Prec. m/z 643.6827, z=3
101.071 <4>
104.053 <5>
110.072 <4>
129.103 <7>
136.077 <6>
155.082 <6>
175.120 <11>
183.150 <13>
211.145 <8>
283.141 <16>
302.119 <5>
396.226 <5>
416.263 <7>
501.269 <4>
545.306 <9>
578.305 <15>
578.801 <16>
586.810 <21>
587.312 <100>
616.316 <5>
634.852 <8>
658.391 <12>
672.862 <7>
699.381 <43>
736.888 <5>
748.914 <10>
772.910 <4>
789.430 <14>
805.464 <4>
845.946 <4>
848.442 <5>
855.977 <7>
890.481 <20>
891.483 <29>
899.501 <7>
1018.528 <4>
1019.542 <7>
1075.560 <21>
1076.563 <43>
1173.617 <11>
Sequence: MSTLVPIVVEQTNRGER (high)
Modifications: none
Matched intensity: 22%
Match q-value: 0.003
Order not fixed by the main ion series: P6-E16
Fragment assignments:
y1 175.120
y12(2+) 699.381
y13(2+) 748.914
y14(2+) 805.464
y15(2+) 855.977
y16(2+) 899.501
y16-H2O(2+) 890.481
b3-H2O 302.119
imm(Q) 101.071
imm(M) 104.053

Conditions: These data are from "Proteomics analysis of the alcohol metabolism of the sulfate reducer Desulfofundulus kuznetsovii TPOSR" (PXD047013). The sample was sourced from Desulfofundulus sp. TPOSR. Sample conditions: strain: TPOSR (DSM 110707); genome: GCF_011393055.1; material: cells; treatment: lactate (20 mM) as electron donor; time: mid-exponential phase. Digestion of the proteins employed trypsin. Precursors were fragmented using HCD; instrument: Orbitrap Exploris 480.